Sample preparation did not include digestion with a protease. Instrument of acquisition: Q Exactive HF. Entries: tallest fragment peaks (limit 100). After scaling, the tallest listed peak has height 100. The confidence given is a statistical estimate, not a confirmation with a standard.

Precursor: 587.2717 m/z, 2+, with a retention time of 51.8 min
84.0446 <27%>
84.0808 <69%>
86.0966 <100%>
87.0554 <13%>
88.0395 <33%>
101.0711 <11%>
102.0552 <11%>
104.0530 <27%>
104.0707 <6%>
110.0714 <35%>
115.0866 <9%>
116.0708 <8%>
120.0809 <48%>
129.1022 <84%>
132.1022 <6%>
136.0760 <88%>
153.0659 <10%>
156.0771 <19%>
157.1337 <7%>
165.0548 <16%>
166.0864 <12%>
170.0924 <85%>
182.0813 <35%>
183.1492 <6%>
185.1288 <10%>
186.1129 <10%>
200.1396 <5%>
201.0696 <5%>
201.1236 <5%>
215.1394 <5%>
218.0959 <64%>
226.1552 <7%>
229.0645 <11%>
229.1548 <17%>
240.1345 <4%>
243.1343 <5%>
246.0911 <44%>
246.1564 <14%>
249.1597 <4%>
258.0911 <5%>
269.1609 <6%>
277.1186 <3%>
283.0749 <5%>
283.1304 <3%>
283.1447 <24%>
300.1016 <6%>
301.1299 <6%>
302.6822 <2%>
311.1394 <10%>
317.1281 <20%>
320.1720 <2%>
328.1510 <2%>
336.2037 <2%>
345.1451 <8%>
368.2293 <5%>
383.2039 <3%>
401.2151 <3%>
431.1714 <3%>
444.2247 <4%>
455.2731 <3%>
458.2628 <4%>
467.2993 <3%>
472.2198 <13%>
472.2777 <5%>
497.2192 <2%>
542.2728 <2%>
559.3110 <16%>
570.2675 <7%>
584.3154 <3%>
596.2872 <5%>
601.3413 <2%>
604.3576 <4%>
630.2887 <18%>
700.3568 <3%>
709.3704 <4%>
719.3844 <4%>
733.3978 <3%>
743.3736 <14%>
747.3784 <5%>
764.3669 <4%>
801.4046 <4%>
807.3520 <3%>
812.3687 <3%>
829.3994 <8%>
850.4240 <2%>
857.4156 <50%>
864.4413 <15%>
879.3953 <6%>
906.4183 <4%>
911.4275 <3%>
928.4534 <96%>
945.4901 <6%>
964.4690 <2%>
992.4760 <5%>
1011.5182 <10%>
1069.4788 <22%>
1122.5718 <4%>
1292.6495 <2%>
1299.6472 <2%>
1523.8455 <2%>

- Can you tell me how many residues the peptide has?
  Peptide length = 9 residues.

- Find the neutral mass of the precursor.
  The value is 1172.529 Da, the product of (m/z − 1.00728) and 2.

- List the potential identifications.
  NMANIREYY (prob. 0.99)

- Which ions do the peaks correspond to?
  [(182.0813, "y1"), (345.1451, "y2"), (630.2887, "y4"), (743.3736, "y5"), (857.4156, "y6"), (928.4534, "y7"), (246.0911, "b2"), (317.1281, "b3"), (431.1714, "b4"), (700.3568, "b6"), (829.3994, "b7"), (911.4275, "y7-NH3"), (229.0645, "b2-NH3"), (300.1016, "b3-NH3"), (812.3687, "b7-NH3"), (87.0554, "a1"), (218.0959, "a2"), (801.4046, "a7"), (455.2731, "internal ANIR"), (84.0446, "imm E-H2O"), (86.0966, "imm L/I"), (102.0552, "imm E"), (104.0530, "imm M"), (136.0760, "imm Y")]

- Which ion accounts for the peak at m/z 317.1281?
  m/z 317.1281: b3, the first 3 residues (NMA), charge 1+.

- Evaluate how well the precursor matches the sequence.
  theoretical_mz=587.2715; error=+0.3 ppm.

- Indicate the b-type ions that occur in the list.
  b2, b3, b4, b6 and b7.